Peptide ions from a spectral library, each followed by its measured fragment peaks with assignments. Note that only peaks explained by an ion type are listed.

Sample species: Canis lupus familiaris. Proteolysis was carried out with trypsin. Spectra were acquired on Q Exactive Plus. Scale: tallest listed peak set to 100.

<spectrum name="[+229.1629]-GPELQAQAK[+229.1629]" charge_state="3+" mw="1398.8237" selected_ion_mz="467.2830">
<mass>101.071 102.056 200.103 230.170 242.150 287.192 376.276 384.243 447.313 485.292 513.287 558.346 575.374 598.376 626.371 646.413 726.435 754.430 825.464</mass>
<I>23 4 8 82 3 15 54 3 46 20 100 14 14 10 28 15 5 10 3</I>
<label>"immonium Q" "immonium E" "int. QA" "intact tag" "int. LQ" "b1" "y1" "b2" "y2" "a3" "b3" "y3-NH3" "y3" "a4" "b4" "y4" "a5" "b5" "b6"</label>
</spectrum>
Estimated probability: 99%